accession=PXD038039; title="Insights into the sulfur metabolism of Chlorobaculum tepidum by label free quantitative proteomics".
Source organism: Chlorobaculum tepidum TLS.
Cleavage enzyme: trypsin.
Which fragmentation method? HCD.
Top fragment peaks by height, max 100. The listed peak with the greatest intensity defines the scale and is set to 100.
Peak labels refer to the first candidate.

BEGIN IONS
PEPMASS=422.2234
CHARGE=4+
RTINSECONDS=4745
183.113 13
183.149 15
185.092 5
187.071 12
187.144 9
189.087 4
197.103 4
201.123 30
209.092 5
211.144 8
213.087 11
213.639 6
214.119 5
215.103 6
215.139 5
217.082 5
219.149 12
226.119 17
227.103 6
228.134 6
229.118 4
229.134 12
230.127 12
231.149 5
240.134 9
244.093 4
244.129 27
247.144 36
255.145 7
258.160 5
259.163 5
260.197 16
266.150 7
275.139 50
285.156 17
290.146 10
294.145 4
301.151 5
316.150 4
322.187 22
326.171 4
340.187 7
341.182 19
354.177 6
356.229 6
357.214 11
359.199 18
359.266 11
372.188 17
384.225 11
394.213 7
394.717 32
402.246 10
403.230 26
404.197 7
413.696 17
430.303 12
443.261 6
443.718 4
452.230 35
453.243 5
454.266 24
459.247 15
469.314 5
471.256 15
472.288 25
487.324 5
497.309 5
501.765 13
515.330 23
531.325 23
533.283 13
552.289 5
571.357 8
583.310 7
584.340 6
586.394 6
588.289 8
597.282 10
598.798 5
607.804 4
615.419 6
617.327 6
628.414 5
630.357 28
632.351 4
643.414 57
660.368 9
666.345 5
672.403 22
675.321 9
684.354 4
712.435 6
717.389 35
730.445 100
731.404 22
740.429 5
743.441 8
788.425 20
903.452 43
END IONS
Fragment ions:
m/z 903.452: y8+
m/z 717.389: y6+
m/z 452.230: y8++
m/z 394.717: y7++
m/z 244.129: b2+
m/z 403.230: y3+
m/z 454.266: b4+
m/z 531.325: y4+
m/z 788.425: y7+
m/z 341.182: b3+
m/z 359.199: y6++
m/z 226.119: b2-H2O+
m/z 501.765: y9++
m/z 357.214: int KID
m/z 290.146: y2+
m/z 660.368: y5+
m/z 340.187: int PLE
m/z 583.310: b5+
m/z 227.103: b2-NH3+
m/z 552.289: y10++
m/z 666.345: b6-H2O+
m/z 244.093: int DAG
m/z 326.171: int DPL
m/z 684.354: b6+
m/z 316.150: int TVD
m/z 607.804: y11-H2O++
m/z 443.718: y8-NH3++
First choice: KDPLETVDAGEKIDR
Confidence in the match: 99%
Elemental formula: C71H120N20O27
Matched intensity: 31%
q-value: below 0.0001
Measured neutral mass: 1684.864 Da
Order taken from the database: K1-D2, D14-R15
Another precursor seems to contribute: LSGGVAVLK, 2+, precursor 422.27. Ions: b2+ 201.123, y2+ 260.197, y3+ 359.266, y4+ 430.303, b7+ 584.340, y6+ 586.394, y7+ 643.414, y8+ 730.445